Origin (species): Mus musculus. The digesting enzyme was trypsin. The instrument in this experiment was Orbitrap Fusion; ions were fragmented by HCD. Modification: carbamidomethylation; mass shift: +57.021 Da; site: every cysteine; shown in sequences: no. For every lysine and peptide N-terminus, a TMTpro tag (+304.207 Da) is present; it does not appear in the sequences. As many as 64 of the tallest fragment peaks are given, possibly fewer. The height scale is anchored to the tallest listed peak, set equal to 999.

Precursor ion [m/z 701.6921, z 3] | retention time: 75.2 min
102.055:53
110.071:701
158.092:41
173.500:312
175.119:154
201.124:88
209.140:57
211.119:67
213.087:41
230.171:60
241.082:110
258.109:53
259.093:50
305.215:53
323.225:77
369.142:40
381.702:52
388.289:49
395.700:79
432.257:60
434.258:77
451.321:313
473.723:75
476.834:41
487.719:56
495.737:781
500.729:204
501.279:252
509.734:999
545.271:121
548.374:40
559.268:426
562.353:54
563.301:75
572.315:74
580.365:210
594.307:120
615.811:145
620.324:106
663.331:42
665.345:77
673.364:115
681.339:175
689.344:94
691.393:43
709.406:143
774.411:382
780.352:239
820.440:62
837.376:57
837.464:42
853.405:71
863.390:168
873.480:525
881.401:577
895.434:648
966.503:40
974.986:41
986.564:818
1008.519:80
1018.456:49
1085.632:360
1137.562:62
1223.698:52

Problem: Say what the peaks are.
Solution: y1 at 451.321, y2 at 580.365, y3 at 709.406, y4 at 837.464, y5 at 966.503, b3 at 594.307, b4 at 681.339, b6 at 895.434, b7 at 1008.519, b8 at 1137.562, y2-H2O at 562.353, y3-H2O at 691.393, y4-NH3 at 820.440, b4-H2O at 663.331, imm(E) at 102.055, cleaved tag at 305.215

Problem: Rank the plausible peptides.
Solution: SSDSVDIEEQEEK
ID confidence: 99%

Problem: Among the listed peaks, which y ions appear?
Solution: y1, y2, y3, y4 and y5.